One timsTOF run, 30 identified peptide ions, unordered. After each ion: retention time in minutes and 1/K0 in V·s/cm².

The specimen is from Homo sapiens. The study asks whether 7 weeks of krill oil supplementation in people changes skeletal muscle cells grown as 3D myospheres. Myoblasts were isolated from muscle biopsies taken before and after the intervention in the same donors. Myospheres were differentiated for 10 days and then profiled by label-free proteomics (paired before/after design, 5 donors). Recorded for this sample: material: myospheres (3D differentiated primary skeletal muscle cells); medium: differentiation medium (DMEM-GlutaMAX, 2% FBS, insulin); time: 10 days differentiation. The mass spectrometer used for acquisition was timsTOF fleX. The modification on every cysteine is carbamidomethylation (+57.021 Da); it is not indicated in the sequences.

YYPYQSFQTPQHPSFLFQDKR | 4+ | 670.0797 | 30.1 min | 0.908
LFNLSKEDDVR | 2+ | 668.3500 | 20.5 min | 0.967
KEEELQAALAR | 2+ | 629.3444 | 15.9 min | 0.907
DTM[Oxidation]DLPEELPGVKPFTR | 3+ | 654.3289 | 30.7 min | 0.917
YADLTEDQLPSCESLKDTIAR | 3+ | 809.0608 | 28.9 min | 0.957
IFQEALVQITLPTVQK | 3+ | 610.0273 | 37.4 min | 0.871
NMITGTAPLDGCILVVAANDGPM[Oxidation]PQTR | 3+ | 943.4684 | 36.8 min | 1.143
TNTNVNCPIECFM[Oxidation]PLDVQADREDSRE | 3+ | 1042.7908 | 30.0 min | 1.004
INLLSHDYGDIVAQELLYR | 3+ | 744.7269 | 38.5 min | 0.889
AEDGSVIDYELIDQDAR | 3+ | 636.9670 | 31.4 min | 0.873
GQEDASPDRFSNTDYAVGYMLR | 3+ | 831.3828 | 30.5 min | 0.931
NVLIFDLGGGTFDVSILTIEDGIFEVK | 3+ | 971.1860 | 42.1 min | 1.158
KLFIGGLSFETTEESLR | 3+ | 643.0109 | 33.7 min | 0.920
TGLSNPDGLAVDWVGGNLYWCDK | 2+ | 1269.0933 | 39.9 min | 1.266
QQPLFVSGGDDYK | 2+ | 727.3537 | 22.7 min | 0.968
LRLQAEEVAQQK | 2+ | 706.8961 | 14.6 min | 0.994
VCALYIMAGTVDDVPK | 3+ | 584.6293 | 35.8 min | 0.875
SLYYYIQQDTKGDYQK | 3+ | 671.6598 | 25.3 min | 0.863
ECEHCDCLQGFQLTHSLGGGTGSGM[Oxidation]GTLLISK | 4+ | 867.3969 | 30.6 min | 1.069
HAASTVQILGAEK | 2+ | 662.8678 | 15.6 min | 0.925
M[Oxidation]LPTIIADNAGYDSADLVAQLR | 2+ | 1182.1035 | 38.1 min | 1.264
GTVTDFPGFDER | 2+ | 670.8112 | 27.8 min | 0.916
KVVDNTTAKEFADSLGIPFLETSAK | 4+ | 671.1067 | 36.5 min | 0.923
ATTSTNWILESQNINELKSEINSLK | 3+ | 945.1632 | 38.2 min | 1.100
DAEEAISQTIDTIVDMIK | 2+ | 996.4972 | 42.2 min | 1.159
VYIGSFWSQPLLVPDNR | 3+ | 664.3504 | 40.5 min | 0.879
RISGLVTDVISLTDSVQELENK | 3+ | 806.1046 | 41.7 min | 0.917
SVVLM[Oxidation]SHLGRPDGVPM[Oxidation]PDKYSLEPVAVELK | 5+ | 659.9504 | 29.5 min | 0.974
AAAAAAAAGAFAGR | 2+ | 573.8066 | 18.2 min | 0.945
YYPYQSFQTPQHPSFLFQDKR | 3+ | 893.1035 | 30.2 min | 0.975